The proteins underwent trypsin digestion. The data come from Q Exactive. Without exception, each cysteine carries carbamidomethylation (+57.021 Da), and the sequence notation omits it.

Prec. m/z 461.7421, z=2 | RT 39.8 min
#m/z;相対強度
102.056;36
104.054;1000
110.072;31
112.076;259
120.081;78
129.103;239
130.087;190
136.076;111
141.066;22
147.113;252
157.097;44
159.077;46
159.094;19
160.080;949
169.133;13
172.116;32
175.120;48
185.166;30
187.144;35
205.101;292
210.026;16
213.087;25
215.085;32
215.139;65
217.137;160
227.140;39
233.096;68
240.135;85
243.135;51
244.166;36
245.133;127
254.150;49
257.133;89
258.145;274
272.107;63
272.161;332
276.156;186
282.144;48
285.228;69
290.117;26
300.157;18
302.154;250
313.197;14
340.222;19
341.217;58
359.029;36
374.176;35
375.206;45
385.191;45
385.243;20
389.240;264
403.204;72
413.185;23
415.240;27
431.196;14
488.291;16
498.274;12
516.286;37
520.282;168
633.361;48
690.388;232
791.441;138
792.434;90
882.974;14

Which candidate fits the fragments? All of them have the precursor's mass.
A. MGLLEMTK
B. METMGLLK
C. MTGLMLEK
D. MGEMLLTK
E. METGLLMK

C (MTGLMLEK).

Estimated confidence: high
Labelled peaks: 102.056 E immonium | 104.054 M immonium | 129.103 y1-H2O | 130.087 y1-NH3 | 141.066 TG-H2O internal | 147.113 y1 | 159.077 TG internal | 205.101 a2 | 215.085 b2-H2O | 215.139 LE-CO internal | 217.137 LM-CO internal | 233.096 b2 | 243.135 LE internal | 245.133 LM internal | 254.150 TGL-H2O internal | 258.145 y2-H2O | 272.107 b3-H2O | 272.161 TGL internal | 276.156 y2 | 290.117 b3 | 302.154 GLM internal | 374.176 MLE internal | 375.206 a4 | 385.191 b4-H2O | 389.240 y3 | 403.204 b4 | 415.240 GLML internal | 520.282 y4 | 633.361 y5 | 690.388 y6 | 791.441 y7